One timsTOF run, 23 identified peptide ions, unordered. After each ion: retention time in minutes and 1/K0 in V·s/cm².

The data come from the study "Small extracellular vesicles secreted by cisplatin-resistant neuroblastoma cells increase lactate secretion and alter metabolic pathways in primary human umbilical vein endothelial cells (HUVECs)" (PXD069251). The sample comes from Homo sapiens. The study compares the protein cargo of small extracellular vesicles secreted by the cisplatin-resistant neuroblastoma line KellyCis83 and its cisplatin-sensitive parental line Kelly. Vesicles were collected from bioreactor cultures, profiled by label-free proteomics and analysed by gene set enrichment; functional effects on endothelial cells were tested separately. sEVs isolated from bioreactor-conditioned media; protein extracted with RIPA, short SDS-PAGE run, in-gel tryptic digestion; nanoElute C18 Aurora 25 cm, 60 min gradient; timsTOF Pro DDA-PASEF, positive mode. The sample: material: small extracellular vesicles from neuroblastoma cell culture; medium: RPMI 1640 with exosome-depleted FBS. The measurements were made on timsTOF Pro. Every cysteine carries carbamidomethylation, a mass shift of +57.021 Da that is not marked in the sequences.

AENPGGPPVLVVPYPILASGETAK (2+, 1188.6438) RT 50.0 min; 1/K0 = 1.295
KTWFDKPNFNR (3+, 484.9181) RT 21.4 min; 1/K0 = 0.812
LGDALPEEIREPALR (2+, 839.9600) RT 32.0 min; 1/K0 = 1.101
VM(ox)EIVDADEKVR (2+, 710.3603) RT 16.8 min; 1/K0 = 0.996
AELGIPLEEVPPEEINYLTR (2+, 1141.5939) RT 51.4 min; 1/K0 = 1.253
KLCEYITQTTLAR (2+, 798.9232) RT 25.2 min; 1/K0 = 1.074
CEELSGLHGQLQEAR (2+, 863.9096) RT 20.6 min; 1/K0 = 1.080
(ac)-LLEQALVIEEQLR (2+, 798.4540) RT 58.5 min; 1/K0 = 1.097
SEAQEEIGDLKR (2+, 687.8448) RT 15.8 min; 1/K0 = 0.965
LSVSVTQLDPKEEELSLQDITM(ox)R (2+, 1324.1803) RT 43.4 min; 1/K0 = 1.349
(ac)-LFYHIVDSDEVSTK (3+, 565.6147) RT 41.4 min; 1/K0 = 0.865
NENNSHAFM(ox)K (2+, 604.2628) RT 8.8 min; 1/K0 = 0.919
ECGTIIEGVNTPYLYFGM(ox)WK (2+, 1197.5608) RT 52.0 min; 1/K0 = 1.267
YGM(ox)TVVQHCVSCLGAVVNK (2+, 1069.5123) RT 29.5 min; 1/K0 = 1.233
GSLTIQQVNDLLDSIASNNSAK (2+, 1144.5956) RT 53.4 min; 1/K0 = 1.259
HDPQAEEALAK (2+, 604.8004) RT 10.9 min; 1/K0 = 0.927
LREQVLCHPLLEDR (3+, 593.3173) RT 23.1 min; 1/K0 = 0.876
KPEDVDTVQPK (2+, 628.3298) RT 10.2 min; 1/K0 = 0.929
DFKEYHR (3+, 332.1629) RT 9.4 min; 1/K0 = 0.664
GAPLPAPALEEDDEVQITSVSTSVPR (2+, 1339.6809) RT 43.0 min; 1/K0 = 1.314
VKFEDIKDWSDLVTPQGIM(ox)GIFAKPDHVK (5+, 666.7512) RT 48.1 min; 1/K0 = 0.924
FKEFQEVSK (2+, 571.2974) RT 14.7 min; 1/K0 = 0.888
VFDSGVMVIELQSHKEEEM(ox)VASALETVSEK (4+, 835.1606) RT 51.7 min; 1/K0 = 1.048